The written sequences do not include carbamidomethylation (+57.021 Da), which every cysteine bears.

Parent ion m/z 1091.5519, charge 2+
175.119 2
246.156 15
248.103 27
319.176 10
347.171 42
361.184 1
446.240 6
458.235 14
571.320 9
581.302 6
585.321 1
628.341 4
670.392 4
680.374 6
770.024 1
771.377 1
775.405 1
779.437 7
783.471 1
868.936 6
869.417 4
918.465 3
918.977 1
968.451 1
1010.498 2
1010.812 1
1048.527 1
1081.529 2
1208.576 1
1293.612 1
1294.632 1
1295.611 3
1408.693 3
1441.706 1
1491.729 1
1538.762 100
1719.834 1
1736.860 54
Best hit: (+43.01)-GFVVPTPPECNSAIVLPDAR (prob. 0.85)
Modified residues: carbamylation on the N-terminus | Formula: C96H152N26O30S | Calculated monoisotopic mass: 2181.0888 Da | Precursor error: +0.2 ppm | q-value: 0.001 | Protein: Uncharacterized protein (NEMVEDRAFT_v1g247592, A7SV43) | Residues: 803-822 | Protein's organism: Nematostella vectensis | Observed mass: 2181.089 Da | Residues the ladder does not order: G1-F2, P5-T6, P8-A13
Ions assigned: 175.119 (y1), 246.156 (y2), 248.103 (b2), 319.176 (a3), 347.171 (b3), 361.184 (y3), 446.240 (b4), 458.235 (y4), 571.320 (y5), 670.392 (y6), 783.471 (y7), 868.936 (y16++), 918.465 (y17++), 1441.706 (y13), 1538.762 (y14), 1719.834 (y16-NH3), 1736.860 (y16)

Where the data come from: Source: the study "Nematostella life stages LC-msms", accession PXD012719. This sample is of Nematostella vectensis origin. The proteins were cleaved with trypsin. Instrument of acquisition: Q Exactive. Fragment peaks have been charge-reduced to 1+ wherever their charge could be determined.